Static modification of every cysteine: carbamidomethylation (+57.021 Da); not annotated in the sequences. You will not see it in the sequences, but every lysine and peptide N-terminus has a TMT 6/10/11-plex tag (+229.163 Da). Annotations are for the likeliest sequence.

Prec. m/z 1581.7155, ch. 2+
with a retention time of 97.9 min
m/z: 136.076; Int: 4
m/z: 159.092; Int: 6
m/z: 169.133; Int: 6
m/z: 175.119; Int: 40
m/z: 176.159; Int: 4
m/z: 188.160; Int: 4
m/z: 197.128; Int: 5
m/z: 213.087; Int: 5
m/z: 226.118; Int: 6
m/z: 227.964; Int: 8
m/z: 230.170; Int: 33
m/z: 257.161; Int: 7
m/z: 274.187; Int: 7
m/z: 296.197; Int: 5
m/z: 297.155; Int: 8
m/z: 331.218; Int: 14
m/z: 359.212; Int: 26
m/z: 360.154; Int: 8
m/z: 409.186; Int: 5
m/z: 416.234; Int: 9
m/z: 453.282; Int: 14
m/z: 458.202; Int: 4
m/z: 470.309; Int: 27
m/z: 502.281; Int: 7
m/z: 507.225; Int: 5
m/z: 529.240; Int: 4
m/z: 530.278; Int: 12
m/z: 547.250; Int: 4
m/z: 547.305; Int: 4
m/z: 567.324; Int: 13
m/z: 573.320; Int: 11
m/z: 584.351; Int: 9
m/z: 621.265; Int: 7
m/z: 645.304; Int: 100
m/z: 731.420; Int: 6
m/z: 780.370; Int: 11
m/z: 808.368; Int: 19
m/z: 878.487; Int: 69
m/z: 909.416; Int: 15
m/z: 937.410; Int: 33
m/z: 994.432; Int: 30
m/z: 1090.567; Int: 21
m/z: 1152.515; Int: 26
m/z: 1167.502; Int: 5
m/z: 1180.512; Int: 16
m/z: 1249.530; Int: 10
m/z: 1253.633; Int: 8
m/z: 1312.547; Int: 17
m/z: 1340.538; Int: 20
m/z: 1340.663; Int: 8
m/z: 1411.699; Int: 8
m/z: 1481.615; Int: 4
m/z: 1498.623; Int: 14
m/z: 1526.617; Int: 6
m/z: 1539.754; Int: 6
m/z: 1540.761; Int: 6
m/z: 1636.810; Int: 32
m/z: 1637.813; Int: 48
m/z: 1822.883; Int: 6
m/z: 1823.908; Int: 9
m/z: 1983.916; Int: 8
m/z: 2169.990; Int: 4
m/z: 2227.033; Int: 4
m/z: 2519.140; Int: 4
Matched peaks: imm(Y) at 136.076, imm(W) at 159.092, int PV-CO at 169.133, y1 at 175.119, int PV at 197.128, int PD at 213.087, int PGA at 226.118, cleaved tag at 230.170, y2-NH3 at 257.161, y2 at 274.187, int PVV at 296.197, int PGAA at 297.155, a1 at 331.218, b1 at 359.212, int PDF at 360.154, int FFN at 409.186, b2 at 416.234, y4-NH3 at 453.282, y4 at 470.309, a3 at 502.281, int PDFF at 507.225, b3 at 530.278, int PGAASY at 547.250, y5-NH3 at 567.324, y5 at 584.351, int PDFFN at 621.265, b4 at 645.304, y6 at 731.420, a5 at 780.370, b5 at 808.368, y7 at 878.487, a6 at 909.416, b6 at 937.410, b7 at 994.432, y9 at 1090.567, a8 at 1152.515, b8 at 1180.512, y10 at 1253.633, a9 at 1312.547, b9 at 1340.538, y11 at 1340.663, y12 at 1411.699, a10 at 1498.623, b10 at 1526.617, y14 at 1539.754, y14 iso1 at 1540.761, y15 at 1636.810, y15 iso1 at 1637.813, y16 at 1822.883
Likeliest peptide: EGNDYEGWCWPGAASYPDFFNPVVR - secure
Mods: only the fixed ones
Error: -0.5 ppm
Share of listed intensity explained: 90%
Protein match: Glucosidase II subunit alpha (GCS2alpha, Q7KMM4)
Residues whose order the peaks leave open: G12-A13, P17-D18, P22-V23

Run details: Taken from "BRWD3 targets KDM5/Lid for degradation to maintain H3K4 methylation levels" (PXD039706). The sample was sourced from Drosophila melanogaster. The sample: material: embryos; time: 18-24 h after egg laying; extract: anti-HA immunoprecipitation; mixed conditions: BRWD3-HA IP and Oregon-R control IP, 3 replicates each. Protease for the digest: trypsin. Acquisition details: instrument Orbitrap Fusion, fragmentation HCD.